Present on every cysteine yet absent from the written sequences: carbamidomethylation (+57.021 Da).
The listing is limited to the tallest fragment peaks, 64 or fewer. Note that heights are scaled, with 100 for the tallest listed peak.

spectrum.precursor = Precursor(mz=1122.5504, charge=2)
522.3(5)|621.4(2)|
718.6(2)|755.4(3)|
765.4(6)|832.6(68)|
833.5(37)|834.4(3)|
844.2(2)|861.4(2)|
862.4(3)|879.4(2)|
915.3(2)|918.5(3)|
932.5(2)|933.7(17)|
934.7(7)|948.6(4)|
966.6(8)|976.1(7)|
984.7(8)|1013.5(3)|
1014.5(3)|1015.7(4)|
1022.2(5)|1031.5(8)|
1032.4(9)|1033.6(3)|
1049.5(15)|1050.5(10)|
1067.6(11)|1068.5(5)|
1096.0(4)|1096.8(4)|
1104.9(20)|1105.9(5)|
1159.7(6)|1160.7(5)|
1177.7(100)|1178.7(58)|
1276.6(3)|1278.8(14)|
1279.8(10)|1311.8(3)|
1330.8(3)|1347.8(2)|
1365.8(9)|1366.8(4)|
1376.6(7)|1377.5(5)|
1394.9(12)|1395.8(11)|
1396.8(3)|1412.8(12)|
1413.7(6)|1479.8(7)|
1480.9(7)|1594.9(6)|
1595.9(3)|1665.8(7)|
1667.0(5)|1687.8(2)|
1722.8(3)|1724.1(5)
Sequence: YISSQADNSTPFTPNVSLFR
Reliability: 99%
Modified residues: none
Molecular formula: C100H150N26O33
Error: +0.2 ppm
Share of listed intensity explained: 74%
Source protein: Aminotransferase, class V (NWMN_1616, A0A0H3K8Z8)
Residues: 231-250
Protein's organism: Staphylococcus aureus
Neutral mass: 2243.086 Da
Order not fixed by the main ion series: Y1-I2, S3-Q5, P11-F12, P14-N15, S17-R20
Fragment assignments: 522.3 -> y4 | 621.4 -> y5 | 765.4 -> b7 | 832.6 -> y7 | 833.5 -> y7 isotope | 861.4 -> b8-H2O | 862.4 -> b8-NH3 | 879.4 -> b8 | 933.7 -> y8 | 934.7 -> y8 isotope | 966.6 -> b9 | 984.7 -> y18++ | 1049.5 -> b10-H2O | 1067.6 -> b10 | 1068.5 -> b10 isotope | 1159.7 -> y10-H2O | 1177.7 -> y10 | 1178.7 -> y10 isotope | 1278.8 -> y11 | 1279.8 -> y11 isotope | 1347.8 -> y12-H2O | 1365.8 -> y12 | 1366.8 -> y12 isotope | 1412.8 -> b13 | 1413.7 -> b13 isotope | 1479.8 -> y13 | 1480.9 -> y13 isotope | 1594.9 -> y14 | 1595.9 -> y14 isotope | 1665.8 -> y15 | 1667.0 -> y15 isotope | 1722.8 -> b16

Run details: The sample originates from Staphylococcus aureus subsp. aureus str. Newman. Protease: trypsin. The experiment used CID for fragmentation. Fragment tolerance: 0.5 m/z.